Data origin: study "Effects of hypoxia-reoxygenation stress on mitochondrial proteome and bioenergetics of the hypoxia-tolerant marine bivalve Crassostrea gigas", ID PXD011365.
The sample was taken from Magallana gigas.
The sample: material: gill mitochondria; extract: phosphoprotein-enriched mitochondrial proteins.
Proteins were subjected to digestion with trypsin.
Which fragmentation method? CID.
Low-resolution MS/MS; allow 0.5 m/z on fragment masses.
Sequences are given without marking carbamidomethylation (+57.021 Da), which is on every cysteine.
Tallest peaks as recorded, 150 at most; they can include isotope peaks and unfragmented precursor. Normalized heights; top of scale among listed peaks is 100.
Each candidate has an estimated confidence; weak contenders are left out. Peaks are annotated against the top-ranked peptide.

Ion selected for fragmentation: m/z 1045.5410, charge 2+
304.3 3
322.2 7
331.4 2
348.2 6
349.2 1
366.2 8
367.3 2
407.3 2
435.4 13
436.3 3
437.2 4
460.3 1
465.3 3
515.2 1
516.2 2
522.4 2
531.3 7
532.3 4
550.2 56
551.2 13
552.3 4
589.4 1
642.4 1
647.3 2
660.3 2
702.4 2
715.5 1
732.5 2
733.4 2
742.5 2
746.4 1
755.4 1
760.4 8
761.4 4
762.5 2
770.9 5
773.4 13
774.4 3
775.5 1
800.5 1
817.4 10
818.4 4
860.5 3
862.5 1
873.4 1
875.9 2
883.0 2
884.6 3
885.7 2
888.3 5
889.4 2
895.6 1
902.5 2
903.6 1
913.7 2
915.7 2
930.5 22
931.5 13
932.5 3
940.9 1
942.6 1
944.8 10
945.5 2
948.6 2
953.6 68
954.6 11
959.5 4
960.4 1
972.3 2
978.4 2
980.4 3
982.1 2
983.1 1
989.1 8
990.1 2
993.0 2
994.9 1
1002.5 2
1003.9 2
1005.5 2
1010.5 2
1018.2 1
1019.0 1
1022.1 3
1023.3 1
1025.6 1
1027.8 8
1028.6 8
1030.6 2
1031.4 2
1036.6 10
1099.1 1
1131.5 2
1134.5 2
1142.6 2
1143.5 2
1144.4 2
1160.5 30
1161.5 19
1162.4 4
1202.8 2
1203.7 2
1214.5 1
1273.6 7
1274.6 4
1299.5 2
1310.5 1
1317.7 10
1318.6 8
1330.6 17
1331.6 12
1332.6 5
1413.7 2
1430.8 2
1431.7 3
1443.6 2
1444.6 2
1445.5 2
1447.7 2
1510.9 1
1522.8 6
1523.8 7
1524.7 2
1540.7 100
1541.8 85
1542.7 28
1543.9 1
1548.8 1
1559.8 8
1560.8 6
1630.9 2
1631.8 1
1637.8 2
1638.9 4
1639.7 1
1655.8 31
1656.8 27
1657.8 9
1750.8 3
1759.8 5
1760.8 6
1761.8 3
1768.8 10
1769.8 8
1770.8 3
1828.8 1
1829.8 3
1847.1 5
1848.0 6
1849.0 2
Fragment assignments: 531.3 (y5); 660.3 (y6 +E); 773.4 (y7 +L); 888.3 (y8 +D); 959.5 (y9 +A); 1160.5 (y11 +NS); 1273.6 (y12 +I); 1330.6 (y13 +G); 1443.6 (y14 +L); 1540.7 (y15 +P); 770.9 (y15^2); 1655.8 (y16 +D); 1768.8 (y17 +L); 953.6 (y18^2 +H); 989.1 (y19^2 +A); 322.2 (b3 +IAH); 435.4 (b4 +L); 550.2 (b5 +D); 760.4 (b7 +PL); 817.4 (b8 +G); 930.5 (b9 +I); 1317.7 (b13); 1430.8 (b14 +L); 1559.8 (b15 +E); 1759.8 (b17 +AE); 1522.8 (y15-H2O); 1523.8 (y15-NH3); 1637.8 (y16-H2O); 1750.8 (y17-H2O); 742.5 (b7-H2O); 1413.7 (b14-NH3); 1829.8 (b18-NH3); 902.5 (a9); 1036.6 (parent-H2O^2); 436.3 (b4+i); 551.2 (b5+i); 761.4 (b7+i); 774.4 (y7+i); 818.4 (b8+i); 889.4 (y8+i); 931.5 (b9+i); 960.4 (y9+i); 1161.5 (y11+i); 1274.6 (y12+i); 1318.6 (b13+i); 1331.6 (y13+i); 1444.6 (y14+i); 1524.7 (y15-NH3+i); 1541.8 (y15+i); 1560.8 (b15+i); 1656.8 (y16+i); 1760.8 (b17+i); 1769.8 (y17+i)
Ranked matches:
1) IAHLDPLGINSADLEAESPK 99%
Modifications: none
Formula: C91H148N24O32
Monoisotopic mass: 2089.0691 Da
Precursor error: -0.8 ppm
Residues whose order the peaks leave open: N10-S11, A16-E17, S18-K20